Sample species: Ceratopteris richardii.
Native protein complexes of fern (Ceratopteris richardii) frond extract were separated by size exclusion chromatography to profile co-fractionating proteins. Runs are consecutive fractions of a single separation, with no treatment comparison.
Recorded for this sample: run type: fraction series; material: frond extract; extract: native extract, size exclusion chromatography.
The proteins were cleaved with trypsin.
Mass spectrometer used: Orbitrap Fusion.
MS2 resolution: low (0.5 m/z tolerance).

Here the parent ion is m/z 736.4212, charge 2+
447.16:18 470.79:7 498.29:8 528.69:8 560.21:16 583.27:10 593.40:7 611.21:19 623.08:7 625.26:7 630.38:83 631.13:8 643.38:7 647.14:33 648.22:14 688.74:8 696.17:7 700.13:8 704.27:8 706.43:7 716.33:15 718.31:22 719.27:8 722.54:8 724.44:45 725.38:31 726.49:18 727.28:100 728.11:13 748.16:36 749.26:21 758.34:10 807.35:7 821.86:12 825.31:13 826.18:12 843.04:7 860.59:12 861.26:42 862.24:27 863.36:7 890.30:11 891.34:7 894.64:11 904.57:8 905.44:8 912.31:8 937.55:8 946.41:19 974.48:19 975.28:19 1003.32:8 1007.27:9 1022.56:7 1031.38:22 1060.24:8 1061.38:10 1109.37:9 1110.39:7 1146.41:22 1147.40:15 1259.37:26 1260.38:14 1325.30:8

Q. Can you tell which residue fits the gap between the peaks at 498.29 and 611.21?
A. The difference is 112.92, which corresponds to leucine or isoleucine (L/I), residue mass 113.08.

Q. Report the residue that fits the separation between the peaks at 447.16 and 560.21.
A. Delta = 113.05; match: leucine or isoleucine (L/I) (residue mass 113.08).

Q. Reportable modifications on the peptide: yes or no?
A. No modification to report.

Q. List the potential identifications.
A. LVLGDIITSINGEK
Confidence in the match: high, 99%

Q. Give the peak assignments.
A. 727.28 [parent-18(2+)] | 630.38 [y(12)(2+)] | 724.44 [b(7)] | 861.26 [y(8)] | 748.16 [y(7)] | 647.14 [y(6)] | 862.24 [y(8) isotope] | 1259.37 [y(12)] | 1146.41 [y(11)] | 749.26 [y(7) isotope] | 611.21 [b(6)] | 974.48 [y(9)] | 447.16 [y(4)] | 560.21 [y(5)] | 1147.40 [y(11) isotope] | 1260.38 [y(12) isotope] | 648.22 [y(6) isotope] | 825.31 [b(8)] | 583.27 [a(6)] | 912.31 [b(9)] | 498.29 [b(5)] | 807.35 [b(8)-18] | 593.40 [b(6)-18] | 706.43 [b(7)-18]

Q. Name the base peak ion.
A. At m/z 727.28 the ion is parent-18(2+), which denotes the whole peptide after loss of water.

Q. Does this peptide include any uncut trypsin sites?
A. No missed sites.

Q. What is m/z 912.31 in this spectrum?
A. You are looking at b(9) at m/z 912.31, which corresponds to the first 9 residues (LVLGDIITS), charge 1+.

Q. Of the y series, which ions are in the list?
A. y4, y5, y6, y7, y8, y9, y11 and y12.